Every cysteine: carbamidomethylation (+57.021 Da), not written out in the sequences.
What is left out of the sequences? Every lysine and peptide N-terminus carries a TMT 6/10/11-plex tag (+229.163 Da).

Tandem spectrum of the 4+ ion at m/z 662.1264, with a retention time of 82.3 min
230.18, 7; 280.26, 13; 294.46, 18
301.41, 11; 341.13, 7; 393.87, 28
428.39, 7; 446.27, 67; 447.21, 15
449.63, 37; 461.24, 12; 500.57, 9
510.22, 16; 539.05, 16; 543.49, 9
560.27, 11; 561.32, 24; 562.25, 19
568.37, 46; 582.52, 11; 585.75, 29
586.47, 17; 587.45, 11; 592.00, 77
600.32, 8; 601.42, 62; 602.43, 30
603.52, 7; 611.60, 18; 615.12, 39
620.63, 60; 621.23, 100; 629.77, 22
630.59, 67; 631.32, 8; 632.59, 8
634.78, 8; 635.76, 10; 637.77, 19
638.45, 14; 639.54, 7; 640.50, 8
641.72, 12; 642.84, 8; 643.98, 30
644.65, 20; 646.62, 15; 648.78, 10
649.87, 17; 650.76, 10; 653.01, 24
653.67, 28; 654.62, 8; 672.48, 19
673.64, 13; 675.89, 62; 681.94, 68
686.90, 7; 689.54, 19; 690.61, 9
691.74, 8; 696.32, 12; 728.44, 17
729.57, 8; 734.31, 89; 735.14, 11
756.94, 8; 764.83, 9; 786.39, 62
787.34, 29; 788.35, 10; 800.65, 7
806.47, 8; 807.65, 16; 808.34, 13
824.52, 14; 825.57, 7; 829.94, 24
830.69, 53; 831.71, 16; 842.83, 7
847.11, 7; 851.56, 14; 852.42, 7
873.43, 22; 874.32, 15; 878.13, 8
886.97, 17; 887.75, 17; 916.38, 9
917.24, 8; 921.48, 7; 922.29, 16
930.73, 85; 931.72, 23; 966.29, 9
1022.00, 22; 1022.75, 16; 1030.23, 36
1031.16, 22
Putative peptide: KPEKPLFSSASPQDSSPR, 99%
Modifications: only the fixed ones
Monoisotopic mass: 2644.4793 Da
Mass error: -1.1 ppm
Backbone bonds with an ion: 7 of 17
Residues whose order the peaks leave open: P2-S8, P12-Q13, S15-R18
Ion assignments:
- y4, 446.27
- y5 +D, 561.32
- y7 +PQ, 786.39
- y8 +S, 873.43
- y17++, 1030.23
- b1++ +K, 294.46
- b8++, 808.34
- b9++ +S, 851.56
- b9+++, 568.37
- b10+++ +A, 592.00
- b11++ +S, 930.73
- b14+++ +PQD, 734.31
- y3-H2O, 341.13
- b10-H2O++, 878.13
- y4 isotope, 447.21
- y7 isotope, 787.34
- y8 isotope, 874.32

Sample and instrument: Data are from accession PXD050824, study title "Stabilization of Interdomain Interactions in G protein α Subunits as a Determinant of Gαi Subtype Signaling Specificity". The sample material stems from Homo sapiens. The proteins had been digested by trypsin. Fragment spectra were generated by CID and measured on Orbitrap Fusion. Expect fragment mass errors of up to 0.5 m/z.